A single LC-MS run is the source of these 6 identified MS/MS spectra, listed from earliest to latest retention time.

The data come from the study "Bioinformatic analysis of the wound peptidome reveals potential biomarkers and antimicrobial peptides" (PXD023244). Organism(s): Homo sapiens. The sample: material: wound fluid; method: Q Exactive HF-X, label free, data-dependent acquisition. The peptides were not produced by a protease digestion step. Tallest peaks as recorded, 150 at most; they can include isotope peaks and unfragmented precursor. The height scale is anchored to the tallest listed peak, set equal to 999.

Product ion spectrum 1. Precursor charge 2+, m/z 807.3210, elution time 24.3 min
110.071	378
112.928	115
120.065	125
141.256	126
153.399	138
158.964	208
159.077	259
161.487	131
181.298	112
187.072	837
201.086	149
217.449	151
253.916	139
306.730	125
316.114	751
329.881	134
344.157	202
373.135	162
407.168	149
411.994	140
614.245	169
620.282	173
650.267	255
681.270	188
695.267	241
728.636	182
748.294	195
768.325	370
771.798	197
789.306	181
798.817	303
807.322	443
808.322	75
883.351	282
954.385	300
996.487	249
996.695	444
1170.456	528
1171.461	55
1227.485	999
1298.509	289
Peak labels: y1 +T 120.065, y3 +HS 344.157, y7 768.325, y8 +D 883.351, y9 +A 954.385, y11 +SE 1170.456, y12 +G 1227.485, y12²⁺ 614.245, y13 +A 1298.509, y15²⁺ +DE 771.798, b2 +AD 187.072, b3 +E 316.114, b14-H2O²⁺ 695.267, a2 159.077, p²⁺ 807.322, internal-EA 201.086, internal-DEAG 373.135, imm(H) 110.071, y11 13C 1171.461
Likeliest peptide: ADEAGSEADHEGTHST
Estimated confidence: 99%

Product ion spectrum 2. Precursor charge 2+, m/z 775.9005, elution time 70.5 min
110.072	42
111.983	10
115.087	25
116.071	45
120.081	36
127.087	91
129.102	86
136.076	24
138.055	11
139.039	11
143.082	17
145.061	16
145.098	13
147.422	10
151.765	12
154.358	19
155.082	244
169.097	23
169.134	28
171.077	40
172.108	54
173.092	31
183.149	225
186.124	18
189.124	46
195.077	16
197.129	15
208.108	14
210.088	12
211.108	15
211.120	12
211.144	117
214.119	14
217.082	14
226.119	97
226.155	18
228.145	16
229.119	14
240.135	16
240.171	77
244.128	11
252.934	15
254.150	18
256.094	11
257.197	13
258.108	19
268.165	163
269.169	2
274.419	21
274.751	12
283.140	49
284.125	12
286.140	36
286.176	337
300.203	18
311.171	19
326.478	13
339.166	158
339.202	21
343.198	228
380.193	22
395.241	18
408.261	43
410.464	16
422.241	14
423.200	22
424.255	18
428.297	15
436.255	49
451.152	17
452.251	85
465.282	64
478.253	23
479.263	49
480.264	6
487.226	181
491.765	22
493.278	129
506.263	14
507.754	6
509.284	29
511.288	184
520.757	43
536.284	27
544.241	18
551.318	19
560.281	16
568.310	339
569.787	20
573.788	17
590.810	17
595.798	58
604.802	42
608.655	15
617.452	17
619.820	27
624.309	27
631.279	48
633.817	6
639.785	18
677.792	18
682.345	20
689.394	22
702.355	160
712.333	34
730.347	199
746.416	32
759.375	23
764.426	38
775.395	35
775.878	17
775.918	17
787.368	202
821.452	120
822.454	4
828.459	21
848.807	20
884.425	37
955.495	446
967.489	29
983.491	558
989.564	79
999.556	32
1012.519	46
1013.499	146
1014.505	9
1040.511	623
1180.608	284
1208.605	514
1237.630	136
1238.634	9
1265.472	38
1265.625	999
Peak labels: y2 +IG 189.124, y3 +P 286.176, y4 +G 343.198, y6 +PA 511.288, y7 +G 568.310, y9 +PV 764.426, y10 +G 821.452, b2 +AR 228.145, b5 +GSD 487.226, b7 +GS 631.279, b8 +V 730.347, b9 +G 787.368, b10 +P 884.425, b11 +V 983.491, b12 +G 1040.511, b12²⁺ 520.757, b14 +PA 1208.605, b14²⁺ 604.802, b15 +G 1265.625, y3-H2O 268.165, b2-NH3 211.120, b8-H2O 712.333, b13-H2O²⁺ 560.281, b14-H2O²⁺ 595.798, b15-H2O²⁺ 624.309, a8 702.355, a9 759.375, a11 955.495, a12 1012.519, a14 1180.608, a15 1237.630, internal-GP-CO 127.087, internal-GS 145.061, internal-GP 155.082, internal-PA 169.097, internal-PV-CO 169.134, internal-PI-CO 183.149, internal-PV 197.129, internal-PI 211.144, internal-GPA 226.119, internal-GSV 244.128, internal-VGP 254.150, internal-GPAG 283.140, internal-GPVG 311.171, internal-AGPI 339.202, internal-PVGPA 422.241, internal-PAGPI 436.255, internal-PVGPAG 479.263, y3-H2O 13C 269.169, internal-PVGPAG 13C 480.264, y10 13C 822.454, a15 13C 1238.634
Likeliest peptide: ARGSDGSVGPVGPAGPIG
Estimated confidence: 99%

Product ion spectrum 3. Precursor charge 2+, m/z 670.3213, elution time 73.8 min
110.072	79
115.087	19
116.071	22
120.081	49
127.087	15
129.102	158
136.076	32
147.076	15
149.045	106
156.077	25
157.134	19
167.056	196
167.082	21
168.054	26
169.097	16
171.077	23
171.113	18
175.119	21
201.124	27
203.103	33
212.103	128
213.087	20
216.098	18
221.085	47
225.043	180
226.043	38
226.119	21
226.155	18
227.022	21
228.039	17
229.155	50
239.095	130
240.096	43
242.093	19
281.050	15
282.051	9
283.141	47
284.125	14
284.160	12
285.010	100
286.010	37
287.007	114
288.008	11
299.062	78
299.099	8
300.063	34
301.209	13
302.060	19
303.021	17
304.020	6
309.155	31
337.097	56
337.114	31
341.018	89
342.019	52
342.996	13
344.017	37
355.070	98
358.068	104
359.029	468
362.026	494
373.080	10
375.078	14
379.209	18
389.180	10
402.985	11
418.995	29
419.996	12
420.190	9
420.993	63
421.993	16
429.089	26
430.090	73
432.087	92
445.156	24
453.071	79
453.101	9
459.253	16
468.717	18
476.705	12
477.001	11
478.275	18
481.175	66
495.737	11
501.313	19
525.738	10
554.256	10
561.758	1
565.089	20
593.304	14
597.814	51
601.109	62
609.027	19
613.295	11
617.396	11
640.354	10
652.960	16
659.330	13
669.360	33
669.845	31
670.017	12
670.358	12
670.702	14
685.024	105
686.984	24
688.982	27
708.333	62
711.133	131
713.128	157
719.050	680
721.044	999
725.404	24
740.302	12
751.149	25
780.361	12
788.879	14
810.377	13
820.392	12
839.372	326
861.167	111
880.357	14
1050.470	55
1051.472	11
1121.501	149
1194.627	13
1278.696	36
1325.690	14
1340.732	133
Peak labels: b2 +AV 171.113, b4 +AH 379.209, b5 +V 478.275, b6 +D 593.304, b7 +D 708.333, b8 +M 839.372, b8²⁺ 420.190, b9²⁺ +P 468.717, b10 +N 1050.470, b10²⁺ 525.738, b11 +A 1121.501, y2-H2O 201.124, imm(H) 110.072, b10 13C 1051.472
Likeliest peptide: AVAHVDDMPNALS
Estimated confidence: 90%

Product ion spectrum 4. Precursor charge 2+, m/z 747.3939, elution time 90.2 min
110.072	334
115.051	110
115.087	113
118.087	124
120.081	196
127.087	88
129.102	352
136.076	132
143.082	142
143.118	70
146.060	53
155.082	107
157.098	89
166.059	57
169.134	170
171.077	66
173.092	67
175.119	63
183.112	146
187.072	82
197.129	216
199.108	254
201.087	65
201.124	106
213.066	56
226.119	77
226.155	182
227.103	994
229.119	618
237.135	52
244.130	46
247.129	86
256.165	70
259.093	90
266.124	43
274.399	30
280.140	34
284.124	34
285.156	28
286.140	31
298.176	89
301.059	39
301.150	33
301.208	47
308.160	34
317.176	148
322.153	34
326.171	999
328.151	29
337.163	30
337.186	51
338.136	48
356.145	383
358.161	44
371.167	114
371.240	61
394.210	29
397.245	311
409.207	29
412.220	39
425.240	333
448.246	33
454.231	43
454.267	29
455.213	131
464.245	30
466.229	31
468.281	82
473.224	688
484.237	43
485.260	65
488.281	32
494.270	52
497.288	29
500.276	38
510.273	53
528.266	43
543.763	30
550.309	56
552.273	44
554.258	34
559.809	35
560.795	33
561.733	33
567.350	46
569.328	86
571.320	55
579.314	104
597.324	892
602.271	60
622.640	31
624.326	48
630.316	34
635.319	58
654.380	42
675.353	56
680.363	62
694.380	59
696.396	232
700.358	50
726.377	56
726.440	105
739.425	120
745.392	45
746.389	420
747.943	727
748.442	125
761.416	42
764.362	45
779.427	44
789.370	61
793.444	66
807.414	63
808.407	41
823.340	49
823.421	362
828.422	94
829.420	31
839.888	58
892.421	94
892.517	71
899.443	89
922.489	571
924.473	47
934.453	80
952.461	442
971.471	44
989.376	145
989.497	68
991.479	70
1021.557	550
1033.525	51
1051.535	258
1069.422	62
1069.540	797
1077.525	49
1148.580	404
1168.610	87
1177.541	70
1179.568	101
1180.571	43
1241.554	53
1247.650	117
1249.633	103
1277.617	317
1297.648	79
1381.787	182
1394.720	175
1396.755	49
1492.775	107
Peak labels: y1 +V 118.087, y2 +E 247.129, y4 +PE 473.224, y5 +E 602.271, y9 1069.540, y10 +V 1168.610, y11 +E 1297.648, b2 +VP 197.129, b3 +E 326.171, b4 +V 425.240, b7 +PKE 779.427, b8 +L 892.517, b9 +E 1021.557, b10²⁺ +P 559.809, b11 +E 1247.650, b11²⁺ 624.326, y2-H2O 229.119, y3-H2O 358.161, y4-H2O 455.213, y9-H2O 1051.535, b3-H2O 308.160, b7-H2O 761.416, a2 169.134, a3 298.176, a4 397.245, internal-EPE-H2O 338.136, internal-EPE 356.145, internal-EVPK 454.267, internal-PKEL 468.281, internal-KELE 500.276, internal-PKELE 597.324, internal-PEVPKE 680.363, internal-PKELEP 694.380
Likeliest peptide: VPEVPKELEPEEV
Estimated confidence: 99%

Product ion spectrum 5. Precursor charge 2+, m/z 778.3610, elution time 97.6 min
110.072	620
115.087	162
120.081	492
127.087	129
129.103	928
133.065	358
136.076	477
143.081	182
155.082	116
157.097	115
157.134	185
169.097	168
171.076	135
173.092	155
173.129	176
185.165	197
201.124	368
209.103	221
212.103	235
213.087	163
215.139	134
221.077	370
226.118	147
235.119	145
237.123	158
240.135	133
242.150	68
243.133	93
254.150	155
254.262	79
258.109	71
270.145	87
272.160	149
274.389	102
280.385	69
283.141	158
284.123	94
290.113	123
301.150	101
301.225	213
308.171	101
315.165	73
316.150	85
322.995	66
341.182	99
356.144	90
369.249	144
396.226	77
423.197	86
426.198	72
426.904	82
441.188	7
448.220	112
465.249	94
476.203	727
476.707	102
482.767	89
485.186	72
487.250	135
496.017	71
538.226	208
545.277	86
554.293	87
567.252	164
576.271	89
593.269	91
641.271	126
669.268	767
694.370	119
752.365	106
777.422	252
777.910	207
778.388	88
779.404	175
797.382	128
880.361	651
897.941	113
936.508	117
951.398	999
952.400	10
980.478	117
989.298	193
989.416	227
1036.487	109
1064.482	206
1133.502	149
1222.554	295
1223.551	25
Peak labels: y2 +SD 221.077, b2 +AH 209.103, b3 +V 308.171, b4 +D 423.197, b5 +D 538.226, b6 +M 669.268, b8 +PN 880.361, b9 +A 951.398, b9²⁺ 476.203, b10 +L 1064.482, b12 +SA 1222.554, y3-H2O 316.150, b11-H2O²⁺ 567.252, a6 641.271, a10 1036.487, internal-ALS-H2O 254.150, internal-ALS 272.160, internal-PNA 283.141, internal-PNAL 396.226, internal-PNALSA 554.293, imm(H) 110.072, b9²⁺ 13C 476.707, b9 13C 952.400, b12 13C 1223.551
Likeliest peptide: AHVDDMPNALSALSD
Estimated confidence: 99%

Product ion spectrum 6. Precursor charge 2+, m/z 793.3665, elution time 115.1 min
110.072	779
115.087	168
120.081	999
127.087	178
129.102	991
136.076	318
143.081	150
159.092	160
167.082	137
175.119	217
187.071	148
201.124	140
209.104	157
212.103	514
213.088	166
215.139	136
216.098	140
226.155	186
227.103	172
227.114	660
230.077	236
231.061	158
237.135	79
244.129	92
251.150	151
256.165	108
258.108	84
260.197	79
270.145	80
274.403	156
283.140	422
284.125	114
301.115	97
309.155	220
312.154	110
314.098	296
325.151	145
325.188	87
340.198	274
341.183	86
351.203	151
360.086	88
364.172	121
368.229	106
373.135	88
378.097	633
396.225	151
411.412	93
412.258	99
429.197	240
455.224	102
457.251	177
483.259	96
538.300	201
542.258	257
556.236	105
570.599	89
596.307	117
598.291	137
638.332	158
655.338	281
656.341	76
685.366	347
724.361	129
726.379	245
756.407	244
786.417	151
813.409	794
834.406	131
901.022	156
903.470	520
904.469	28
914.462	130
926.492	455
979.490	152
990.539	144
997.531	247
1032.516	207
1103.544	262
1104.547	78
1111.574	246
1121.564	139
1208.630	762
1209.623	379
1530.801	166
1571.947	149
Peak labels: y2 +HA 227.114, y3 +L 340.198, y4 +D 455.224, y5 +S 542.258, y6 +L 655.338, y7 +A 726.379, y8 +S 813.409, y9 +L 926.492, y10 +A 997.531, y11 +N 1111.574, y12 +P 1208.630, b2 +DD 231.061, b3 +M[Oxidation] 378.097, y2-H2O 209.104, y12-NH3²⁺ 596.307, b3-CH4SO 314.098, b3-H2O 360.086, internal-PNA 283.140, internal-PNAL 396.225, internal-PNALS 483.259, imm(H) 110.072, y6 13C 656.341, y12 13C 1209.623
Likeliest peptide: DDM[Oxidation]PNALSALSDLHA
Estimated confidence: 99%